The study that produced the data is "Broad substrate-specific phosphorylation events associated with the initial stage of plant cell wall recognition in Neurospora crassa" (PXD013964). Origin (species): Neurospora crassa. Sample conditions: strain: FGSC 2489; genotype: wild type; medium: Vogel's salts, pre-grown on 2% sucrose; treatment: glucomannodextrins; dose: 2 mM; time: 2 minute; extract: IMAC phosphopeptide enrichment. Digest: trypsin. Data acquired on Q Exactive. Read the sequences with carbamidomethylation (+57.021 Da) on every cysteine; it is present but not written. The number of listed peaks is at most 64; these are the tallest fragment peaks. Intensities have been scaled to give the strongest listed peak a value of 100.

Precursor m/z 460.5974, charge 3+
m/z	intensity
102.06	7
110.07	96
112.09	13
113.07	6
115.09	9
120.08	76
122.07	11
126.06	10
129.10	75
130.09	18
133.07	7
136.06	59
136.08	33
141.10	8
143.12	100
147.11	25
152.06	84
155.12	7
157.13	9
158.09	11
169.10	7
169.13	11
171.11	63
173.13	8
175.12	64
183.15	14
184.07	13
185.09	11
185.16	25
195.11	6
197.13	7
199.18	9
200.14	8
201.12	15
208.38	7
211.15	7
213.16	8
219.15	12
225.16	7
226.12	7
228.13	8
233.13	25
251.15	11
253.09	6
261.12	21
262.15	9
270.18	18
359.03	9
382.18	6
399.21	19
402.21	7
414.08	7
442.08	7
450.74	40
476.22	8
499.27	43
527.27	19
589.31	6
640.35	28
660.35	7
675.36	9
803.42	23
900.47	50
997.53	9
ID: AVVLPPYLQHSR [confident, 99%]
Mods: none
Chemical formula: C64H102N18O16
Monoisotopic mass: 1378.7721 Da
Precursor error: -1.3 ppm
Intensity explained: 55%
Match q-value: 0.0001
Protein match: RNA binding protein (NCU06684, V5ILH6)
Protein's organism: Neurospora crassa
Observed mass: 1378.770 Da
Peak annotations: 110.07 is immonium H, 112.09 is immonium R-NH3, 136.08 is immonium Y, 143.12 is a2, 158.09 is y1-NH3, 171.11 is b2, 175.12 is y1, 183.15 is LP-CO internal, 185.16 is VL-CO internal, 195.11 is PP internal, 211.15 is LP internal, 213.16 is VL internal, 233.13 is PY-CO internal, 261.12 is PY internal, 262.15 is y2, 270.18 is b3, 382.18 is y3-NH3, 399.21 is y3, 402.21 is y6++, 450.74 is y7++, 499.27 is y8++, 527.27 is y4, 640.35 is y5, 803.42 is y6, 900.47 is y7, 997.53 is y8